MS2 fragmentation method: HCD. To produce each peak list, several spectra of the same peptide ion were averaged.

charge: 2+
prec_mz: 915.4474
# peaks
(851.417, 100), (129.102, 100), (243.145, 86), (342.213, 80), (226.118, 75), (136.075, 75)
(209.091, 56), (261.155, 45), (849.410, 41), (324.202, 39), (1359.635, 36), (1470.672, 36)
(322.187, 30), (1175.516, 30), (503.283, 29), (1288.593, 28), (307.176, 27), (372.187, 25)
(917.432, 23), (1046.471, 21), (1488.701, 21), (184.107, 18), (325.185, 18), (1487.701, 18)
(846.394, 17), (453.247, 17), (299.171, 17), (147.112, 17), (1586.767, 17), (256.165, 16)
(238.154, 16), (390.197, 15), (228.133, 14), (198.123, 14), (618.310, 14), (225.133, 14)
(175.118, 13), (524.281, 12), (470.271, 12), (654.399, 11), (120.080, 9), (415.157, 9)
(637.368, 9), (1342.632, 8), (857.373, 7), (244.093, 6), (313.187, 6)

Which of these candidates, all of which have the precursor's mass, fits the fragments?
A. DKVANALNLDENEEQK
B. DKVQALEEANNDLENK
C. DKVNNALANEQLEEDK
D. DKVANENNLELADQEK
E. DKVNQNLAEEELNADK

Choose B, DKVQALEEANNDLENK.

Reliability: secure
Assigned peaks: 129.102 = y1-H2O; 147.112 = y1; 226.118 = b2-H2O; 228.133 = internal VQ; 243.145 = y2-H2O; 244.093 = internal EN; 261.155 = y2; 299.171 = internal VQA; 313.187 = internal QAL; 325.185 = b3-H2O; 372.187 = y3-H2O; 390.197 = y3; 415.157 = internal ANND; 453.247 = b4-H2O; 503.283 = y4; 524.281 = b5-H2O; 618.310 = y5; 637.368 = b6-H2O; 846.394 = y7; 849.410 = y15-NH3^2; 917.432 = y8; 1046.471 = y9; 1175.516 = y10; 1288.593 = y11; 1359.635 = y12; 1470.672 = y13-NH3; 1487.701 = y13; 1488.701 = y13 isotope; 1586.767 = y14